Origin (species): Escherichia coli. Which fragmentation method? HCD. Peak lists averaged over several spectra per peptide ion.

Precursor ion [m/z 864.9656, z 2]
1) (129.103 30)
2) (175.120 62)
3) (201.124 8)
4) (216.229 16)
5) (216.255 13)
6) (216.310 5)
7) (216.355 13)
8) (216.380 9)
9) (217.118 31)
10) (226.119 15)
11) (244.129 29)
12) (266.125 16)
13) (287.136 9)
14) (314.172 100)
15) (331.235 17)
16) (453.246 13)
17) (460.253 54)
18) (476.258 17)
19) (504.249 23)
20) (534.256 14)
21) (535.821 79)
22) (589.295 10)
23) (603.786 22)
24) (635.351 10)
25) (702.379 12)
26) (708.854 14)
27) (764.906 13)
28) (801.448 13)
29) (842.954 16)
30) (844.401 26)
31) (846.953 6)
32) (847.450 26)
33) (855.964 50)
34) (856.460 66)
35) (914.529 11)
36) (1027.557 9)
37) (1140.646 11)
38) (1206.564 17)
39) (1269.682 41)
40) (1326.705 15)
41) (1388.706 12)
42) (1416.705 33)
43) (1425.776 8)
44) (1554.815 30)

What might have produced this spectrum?
ISGQGTDRIVIEGVER [99%]

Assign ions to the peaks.
y1 (175.12); b2 (201.12); y2-NH3 (287.14); y4 (460.25); y9++ (535.82); y5 (589.30); b12++ (635.35); y6 (702.38); y14++ (764.91); y7 (801.45); precursor-H2O++ (855.96); precursor-NH3++ (856.46); y8 (914.53); b10 (1027.56); b11 (1140.65); b12 (1269.68); b13 (1326.71); b14 (1425.78); b15 (1554.82)